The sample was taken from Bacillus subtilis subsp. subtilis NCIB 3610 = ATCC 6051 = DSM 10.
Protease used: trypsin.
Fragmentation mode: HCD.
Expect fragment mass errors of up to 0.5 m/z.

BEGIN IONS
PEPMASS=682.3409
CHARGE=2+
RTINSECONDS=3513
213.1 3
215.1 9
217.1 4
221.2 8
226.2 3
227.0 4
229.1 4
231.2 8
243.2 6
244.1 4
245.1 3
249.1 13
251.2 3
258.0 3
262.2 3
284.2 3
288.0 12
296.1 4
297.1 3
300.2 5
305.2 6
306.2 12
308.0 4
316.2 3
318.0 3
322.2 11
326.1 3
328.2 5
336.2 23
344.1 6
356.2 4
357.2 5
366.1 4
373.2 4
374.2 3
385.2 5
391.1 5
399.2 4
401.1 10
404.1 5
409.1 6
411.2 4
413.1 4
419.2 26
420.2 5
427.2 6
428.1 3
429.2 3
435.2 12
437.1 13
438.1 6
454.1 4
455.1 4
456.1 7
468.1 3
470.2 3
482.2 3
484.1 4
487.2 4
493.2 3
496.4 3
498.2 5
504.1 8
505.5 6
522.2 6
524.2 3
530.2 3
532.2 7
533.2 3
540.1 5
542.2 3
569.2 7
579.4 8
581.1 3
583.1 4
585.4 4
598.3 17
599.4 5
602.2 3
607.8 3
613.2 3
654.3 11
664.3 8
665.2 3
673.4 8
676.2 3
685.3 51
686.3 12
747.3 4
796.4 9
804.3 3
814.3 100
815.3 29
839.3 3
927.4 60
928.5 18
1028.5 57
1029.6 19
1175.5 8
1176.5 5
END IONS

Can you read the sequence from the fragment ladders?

With m/z 682.3409 and charge 2+, the precursor has a neutral mass of 1362.667 Da.

The y series goes from the C-terminus, and its starting value is water plus a proton (19.018):
y2 322.2: +303.2 = a gap that may be F + R, or M(+15.99) + R (this step gives no order)
y3 435.2: +113.0 = L/I
y4 598.3: +163.1 = Y
y5 685.3: +87.0 = S
y6 814.3: +129.0 = E
y7 927.4: +113.1 = L/I
y8 1028.5: +101.1 = T
y9 1175.5: +147.0 = F
From the end of the y ladder to the whole peptide (MH+): 188.2 = a gap that may be G + M, or S + T (this step gives no order)

The b series is read from the N-terminus and starts from a proton (1.007):
b 336.2: +335.2 = an unread stretch
b 437.1: +100.9 = T

Reading, N- to C-terminus: <gap 188.2>FTLESYL<gap 303.2> (unresolved stretches are given as masses). L = Leu or Ile.

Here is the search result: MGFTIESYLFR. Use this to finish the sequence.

188.2 = MG (calculated 188.062)
303.2 = FR (calculated 303.170)
Whole peptide: calculated 1362.664 Da, measured 1362.667.

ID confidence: 99%
Ion assignments:
| m/z | ion |
|---|---|
| 308.0 | a3 |
| 318.0 | b3-H2O |
| 322.2 | y2 |
| 336.2 | b3 |
| 409.1 | a4 |
| 419.2 | b4-H2O |
| 420.2 | b4-H2O iso1 |
| 435.2 | y3 |
| 437.1 | b4 |
| 532.2 | b5-H2O |
| 533.2 | b5-H2O iso1 |
| 579.4 | y9-H2O^2 |
| 598.3 | y4 |
| 599.4 | y4 iso1 |
| 685.3 | y5 |
| 686.3 | y5 iso1 |
| 796.4 | y6-H2O |
| 814.3 | y6 |
| 815.3 | y6 iso1 |
| 927.4 | y7 |
| 928.5 | y7 iso1 |
| 1028.5 | y8 |
| 1029.6 | y8 iso1 |
| 1175.5 | y9 |
| 1176.5 | y9 iso1 |